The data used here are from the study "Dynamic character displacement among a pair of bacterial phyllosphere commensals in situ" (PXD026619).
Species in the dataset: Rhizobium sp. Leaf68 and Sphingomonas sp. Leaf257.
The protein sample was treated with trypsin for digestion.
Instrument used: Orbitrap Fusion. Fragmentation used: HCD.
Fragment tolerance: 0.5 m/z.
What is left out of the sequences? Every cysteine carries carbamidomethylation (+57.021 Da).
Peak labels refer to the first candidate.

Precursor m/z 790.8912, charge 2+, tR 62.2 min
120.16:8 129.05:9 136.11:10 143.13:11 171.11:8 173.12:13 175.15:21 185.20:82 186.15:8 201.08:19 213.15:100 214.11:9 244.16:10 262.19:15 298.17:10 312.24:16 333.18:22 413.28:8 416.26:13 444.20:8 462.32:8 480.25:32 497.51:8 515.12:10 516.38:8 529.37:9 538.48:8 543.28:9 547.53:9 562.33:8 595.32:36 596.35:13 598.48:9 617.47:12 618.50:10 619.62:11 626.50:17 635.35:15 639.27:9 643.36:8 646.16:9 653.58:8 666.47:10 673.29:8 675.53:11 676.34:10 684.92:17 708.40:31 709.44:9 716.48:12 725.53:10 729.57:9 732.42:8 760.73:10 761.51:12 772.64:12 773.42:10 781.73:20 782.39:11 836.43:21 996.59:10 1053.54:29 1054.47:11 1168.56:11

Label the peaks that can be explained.
b2+ = 213.15; a2+ = 185.20; y5+ = 595.32; y4+ = 480.25; y6+ = 708.40; y9+ = 1053.54; y3+ = 333.18; y7+ = 836.43; y1+ = 175.15; y12++ = 684.92; b3+ = 312.24; y11++ = 635.35; y2+ = 262.19; y5+ 13C = 596.35; y10+ = 1168.56; y9+ 13C = 1054.47; y2-H2O+ = 244.16; y8+ = 996.59; y6+ 13C = 709.44; imm(F) = 120.16; b4+ = 413.28; y4-H2O+ = 462.32

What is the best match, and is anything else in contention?
IVVTDGCQLDFASR [0.99]

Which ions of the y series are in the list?
y1, y2, y3, y4, y5, y6, y7, y8, y9, y10, y11 and y12.

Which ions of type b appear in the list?
b2, b3 and b4.